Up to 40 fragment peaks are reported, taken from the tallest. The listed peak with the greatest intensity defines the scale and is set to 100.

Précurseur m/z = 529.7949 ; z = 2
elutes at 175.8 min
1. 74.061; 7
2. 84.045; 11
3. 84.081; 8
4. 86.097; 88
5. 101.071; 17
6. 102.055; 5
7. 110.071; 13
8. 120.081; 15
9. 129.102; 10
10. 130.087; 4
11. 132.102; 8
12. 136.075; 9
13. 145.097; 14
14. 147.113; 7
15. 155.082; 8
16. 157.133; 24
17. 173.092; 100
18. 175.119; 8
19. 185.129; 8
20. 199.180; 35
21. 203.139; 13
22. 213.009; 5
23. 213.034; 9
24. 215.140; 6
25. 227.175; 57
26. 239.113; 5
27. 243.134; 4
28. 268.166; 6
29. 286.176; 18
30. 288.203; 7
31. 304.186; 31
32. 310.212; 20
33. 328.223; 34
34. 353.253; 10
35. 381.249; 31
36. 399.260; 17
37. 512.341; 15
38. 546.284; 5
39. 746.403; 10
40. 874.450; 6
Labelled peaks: 175.119 y1 +R, 288.203 y2 +L, 546.284 y4 +EE, 746.403 y6 +SL, 874.450 y7 +Q, 185.129 b2 +AL, 157.133 a2, 84.045 imm. E-H2O, 86.097 imm. L/I, 101.071 imm. Q, 102.055 imm. E
Top candidate: ALQSLEELR 99%
Calculated monoisotopic mass: 1057.5768 Da | Precursor error: -1.4 ppm | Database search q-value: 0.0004 | Source protein: Plectin (PLEC, A0A5F4WBT7) | Residues: 1539-1547 | Protein's organism: Callithrix jacchus | Observed mass: 1057.575 Da | Order taken from the database: A1-L2, S4-L5

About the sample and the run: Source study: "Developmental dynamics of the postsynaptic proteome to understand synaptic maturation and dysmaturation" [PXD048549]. Organisms in this study: Callithrix jacchus and Mus musculus. The sample: health: normal; time: adult; extract: postsynaptic density fraction. The peptides come from proteins digested with trypsin. The peptide ions were fragmented by HCD; the mass spectrometer was Q Exactive HF-X.